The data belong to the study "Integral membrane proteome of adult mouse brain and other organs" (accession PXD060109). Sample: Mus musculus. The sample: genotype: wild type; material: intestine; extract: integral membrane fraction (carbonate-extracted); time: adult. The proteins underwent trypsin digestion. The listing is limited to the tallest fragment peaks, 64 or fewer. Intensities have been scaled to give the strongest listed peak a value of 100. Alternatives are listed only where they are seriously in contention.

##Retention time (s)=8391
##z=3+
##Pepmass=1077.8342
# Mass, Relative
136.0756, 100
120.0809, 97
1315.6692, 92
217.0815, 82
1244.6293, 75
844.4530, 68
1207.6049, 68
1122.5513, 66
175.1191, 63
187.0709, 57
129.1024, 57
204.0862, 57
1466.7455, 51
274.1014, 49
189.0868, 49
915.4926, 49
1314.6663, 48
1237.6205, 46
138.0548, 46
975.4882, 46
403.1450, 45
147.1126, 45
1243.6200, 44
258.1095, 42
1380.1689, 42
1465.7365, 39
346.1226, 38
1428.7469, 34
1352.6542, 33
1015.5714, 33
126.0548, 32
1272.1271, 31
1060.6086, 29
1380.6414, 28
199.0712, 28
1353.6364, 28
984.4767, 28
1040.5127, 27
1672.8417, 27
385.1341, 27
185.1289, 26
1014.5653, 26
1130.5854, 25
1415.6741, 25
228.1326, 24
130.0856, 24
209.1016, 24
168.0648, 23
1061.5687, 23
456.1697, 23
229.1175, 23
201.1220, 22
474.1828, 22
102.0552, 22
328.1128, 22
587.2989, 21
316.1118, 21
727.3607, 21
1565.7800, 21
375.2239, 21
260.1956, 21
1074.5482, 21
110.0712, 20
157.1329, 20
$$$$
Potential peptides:
  SEGEASEEGLYLDSEAVLDYVMTRPDLDK | secure, 98%
Chemical formula: C138H215N33O54S; Calculated monoisotopic mass: 3230.4813 Da; Error: -0.2 ppm; Intensity explained: 43%; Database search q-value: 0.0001; Source protein: Protein ABHD13 (Abhd13, Q80UX8)
Fragment matches:
147.1126  y1
375.2239  y3
587.2989  y5
844.4530  y7
975.4882  y8
1074.5482  y9
1237.6205  y10
1352.6542  y11
1465.7365  y12
1040.5127  y18^2
217.0815  b2
274.1014  b3
403.1450  b4
474.1828  b5
129.1024  y1-H2O
130.0856  y1-NH3
199.0712  b2-H2O
385.1341  b4-H2O
456.1697  b5-H2O
189.0868  a2
258.1095  internal-GEA
316.1118  internal-EGE
328.1128  internal-SEE-H2O
346.1226  internal-SEE
102.0552  imm(E)
136.0756  imm(Y)
1466.7455  y12 isotope